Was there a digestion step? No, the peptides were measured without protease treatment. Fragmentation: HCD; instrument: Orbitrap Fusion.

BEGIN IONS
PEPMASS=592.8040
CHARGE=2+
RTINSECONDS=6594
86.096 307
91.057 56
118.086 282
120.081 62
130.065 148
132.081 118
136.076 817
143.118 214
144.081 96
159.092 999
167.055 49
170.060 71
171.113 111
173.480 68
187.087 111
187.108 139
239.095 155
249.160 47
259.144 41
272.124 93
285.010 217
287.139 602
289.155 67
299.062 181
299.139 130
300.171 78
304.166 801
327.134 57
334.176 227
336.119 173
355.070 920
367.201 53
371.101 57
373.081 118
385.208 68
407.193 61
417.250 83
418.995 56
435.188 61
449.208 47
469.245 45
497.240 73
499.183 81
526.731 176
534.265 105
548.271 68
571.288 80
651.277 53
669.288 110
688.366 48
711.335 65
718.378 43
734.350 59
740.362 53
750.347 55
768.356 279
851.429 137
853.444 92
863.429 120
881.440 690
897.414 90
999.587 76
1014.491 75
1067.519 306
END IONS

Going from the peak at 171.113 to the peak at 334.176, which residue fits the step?
The match is tyrosine (Y): gap 163.063, residue mass 163.063.

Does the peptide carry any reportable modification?
No, there is none to report.

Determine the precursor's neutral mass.
1183.593 Da, from (m/z − 1.00728) × 2.

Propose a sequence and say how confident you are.
GLYYGDVIWV
Assignment confidence: firm, 99%
Other possibilities: none

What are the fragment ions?
118.086 y1 +V; 304.166 y2 +W; 417.250 y3 +I; 688.366 y6 +GDV; 851.429 y7 +Y; 1014.491 y8 +Y; 171.113 b2 +GL; 334.176 b3 +Y; 497.240 b4 +Y; 669.288 b6 +GD; 768.356 b7 +V; 881.440 b8 +I; 1067.519 b9 +W; 651.277 b6-H2O; 750.347 b7-H2O; 863.429 b8-H2O; 143.118 a2; 469.245 a4; 740.362 a7; 853.444 a8; 272.124 internal-GDV; 299.139 internal-YY-CO; 300.171 internal-IW; 327.134 internal-YY; 336.119 internal-YGD; 385.208 internal-GDVI; 435.188 internal-YGDV; 499.183 internal-YYGD; 86.096 immonium L/I; 136.076 immonium Y; 159.092 immonium W

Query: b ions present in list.
b2, b3, b4, b6, b7, b8 and b9.

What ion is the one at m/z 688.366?
m/z 688.366 is y6: the last 6 residues (GDVIWV), charge 1+.